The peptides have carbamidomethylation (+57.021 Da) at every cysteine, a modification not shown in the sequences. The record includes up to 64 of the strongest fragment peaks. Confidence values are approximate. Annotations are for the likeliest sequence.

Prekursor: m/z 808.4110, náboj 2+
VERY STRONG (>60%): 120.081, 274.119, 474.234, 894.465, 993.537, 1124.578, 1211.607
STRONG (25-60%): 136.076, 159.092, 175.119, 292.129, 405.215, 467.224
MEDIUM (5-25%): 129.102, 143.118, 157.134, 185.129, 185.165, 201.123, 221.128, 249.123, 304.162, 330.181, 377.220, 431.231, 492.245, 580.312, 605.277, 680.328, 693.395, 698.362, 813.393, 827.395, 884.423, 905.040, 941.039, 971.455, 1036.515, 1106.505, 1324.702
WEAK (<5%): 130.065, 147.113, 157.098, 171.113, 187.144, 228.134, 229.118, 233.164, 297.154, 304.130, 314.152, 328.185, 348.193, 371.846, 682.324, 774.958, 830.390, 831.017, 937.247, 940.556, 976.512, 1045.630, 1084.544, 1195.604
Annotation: [(175.119, "y(1) +R"), (304.162, "y(2) +E"), (467.224, "y(3) +Y"), (580.312, "y(4) +L"), (693.395, "y(5) +L"), (894.465, "y(7) +SN"), (993.537, "y(8) +V"), (1124.578, "y(9) +M"), (1211.607, "y(10) +S"), (1324.702, "y(11) +L"), (292.129, "b(2) +[Carbamyl]-TF"), (405.215, "b(3) +L"), (492.245, "b(4) +S"), (1036.515, "b(9)"), (976.512, "y(8)-NH3"), (274.119, "b(2)-H2O"), (474.234, "b(4)-H2O"), (605.277, "b(5)-H2O"), (377.220, "a(3)"), (201.123, "internal-LS"), (228.134, "internal-NL"), (330.181, "internal-FLS-H2O"), (348.193, "internal-FLS"), (431.231, "internal-LSMV"), (120.081, "imm. F"), (136.076, "imm. Y")]
Matches:
1. [Carbamyl]-TFLSMVSNLLYER, probability 90%
Precursor error: -0.1 ppm
Bonds covered: 10 of 12
Protein: Proteasome subunit beta (NEMVEDRAFT_v1g99390, A7S085)
Species: Nematostella vectensis
Precursor neutral mass: 1614.807 Da

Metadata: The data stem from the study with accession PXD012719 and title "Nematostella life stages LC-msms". The sample was obtained from Nematostella vectensis. Peptides were generated by digestion with trypsin. Analysis was carried out on Q Exactive. Note that fragments of known charge are reported as if singly charged.